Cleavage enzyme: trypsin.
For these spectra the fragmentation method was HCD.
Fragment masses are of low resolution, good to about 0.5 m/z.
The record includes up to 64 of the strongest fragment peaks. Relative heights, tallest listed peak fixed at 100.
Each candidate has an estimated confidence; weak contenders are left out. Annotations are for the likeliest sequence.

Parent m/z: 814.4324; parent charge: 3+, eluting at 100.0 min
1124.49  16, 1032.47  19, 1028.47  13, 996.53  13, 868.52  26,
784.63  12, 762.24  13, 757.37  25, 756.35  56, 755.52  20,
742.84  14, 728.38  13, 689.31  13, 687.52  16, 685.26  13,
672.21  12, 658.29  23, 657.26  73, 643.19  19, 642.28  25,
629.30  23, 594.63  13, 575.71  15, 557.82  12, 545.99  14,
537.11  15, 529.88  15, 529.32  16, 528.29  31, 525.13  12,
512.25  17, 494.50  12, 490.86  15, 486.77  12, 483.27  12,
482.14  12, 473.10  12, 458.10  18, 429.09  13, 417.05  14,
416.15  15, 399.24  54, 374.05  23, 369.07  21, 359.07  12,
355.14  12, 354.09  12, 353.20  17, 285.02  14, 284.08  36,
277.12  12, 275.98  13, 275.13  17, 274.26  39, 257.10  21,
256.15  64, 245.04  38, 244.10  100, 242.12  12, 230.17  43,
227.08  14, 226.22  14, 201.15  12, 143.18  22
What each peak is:
244.10 → y2
359.07 → y3
416.15 → y4
529.32 → y5
642.28 → y6
755.52 → y7
868.52 → y8
996.53 → y9
284.08 → b2
399.24 → b3
528.29 → b4
657.26 → b5
756.35 → b6
1032.47 → b8
227.08 → y2-17
512.25 → y5-17
256.15 → a2
629.30 → a5
728.38 → a6
658.29 → b5 isotope
757.37 → b6 isotope
Best candidate: [Carbamidomethyl]-ILDEEVFEGDIQQLLIIGDPK
Probability correct: 0.75
Close rivals: nothing close